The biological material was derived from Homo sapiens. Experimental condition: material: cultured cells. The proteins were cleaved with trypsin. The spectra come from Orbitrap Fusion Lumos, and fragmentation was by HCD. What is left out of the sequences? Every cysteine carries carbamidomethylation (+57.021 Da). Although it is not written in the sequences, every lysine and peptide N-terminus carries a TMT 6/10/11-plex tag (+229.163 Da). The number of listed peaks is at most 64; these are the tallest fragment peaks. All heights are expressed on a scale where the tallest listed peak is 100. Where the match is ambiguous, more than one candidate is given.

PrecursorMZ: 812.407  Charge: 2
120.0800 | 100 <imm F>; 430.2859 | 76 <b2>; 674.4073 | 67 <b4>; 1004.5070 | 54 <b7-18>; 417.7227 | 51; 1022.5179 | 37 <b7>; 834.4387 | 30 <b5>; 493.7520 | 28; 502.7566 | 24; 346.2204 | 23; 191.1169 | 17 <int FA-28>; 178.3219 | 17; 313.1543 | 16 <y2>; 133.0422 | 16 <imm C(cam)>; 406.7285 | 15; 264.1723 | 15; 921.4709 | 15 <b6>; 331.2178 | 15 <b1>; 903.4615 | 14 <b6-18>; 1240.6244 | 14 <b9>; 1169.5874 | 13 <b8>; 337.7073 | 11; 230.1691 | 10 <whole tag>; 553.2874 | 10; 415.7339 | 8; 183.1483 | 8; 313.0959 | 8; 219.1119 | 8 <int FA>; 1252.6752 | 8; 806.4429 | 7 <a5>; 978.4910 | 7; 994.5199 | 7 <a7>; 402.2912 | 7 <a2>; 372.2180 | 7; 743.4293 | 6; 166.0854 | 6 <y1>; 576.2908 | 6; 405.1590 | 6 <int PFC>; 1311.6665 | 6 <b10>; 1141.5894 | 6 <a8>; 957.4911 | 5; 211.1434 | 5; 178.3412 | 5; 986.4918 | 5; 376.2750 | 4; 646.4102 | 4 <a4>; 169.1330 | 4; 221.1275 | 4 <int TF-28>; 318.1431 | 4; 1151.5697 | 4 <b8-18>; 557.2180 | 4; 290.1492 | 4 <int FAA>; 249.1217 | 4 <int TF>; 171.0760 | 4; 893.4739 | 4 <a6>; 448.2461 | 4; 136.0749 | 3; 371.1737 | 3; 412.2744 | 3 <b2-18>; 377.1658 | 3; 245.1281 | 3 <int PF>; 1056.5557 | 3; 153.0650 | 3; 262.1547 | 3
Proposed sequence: TVPFCSTFAAFF
Probability: 99%
PTMs: only the fixed ones | Monoisotopic mass: 1622.8006 Da | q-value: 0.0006 | From protein: Transketolase (TKT, P29401) | Protein's organism: Homo sapiens | Measured neutral mass: 1622.799 Da | Residues whose order the peaks leave open: P3-F4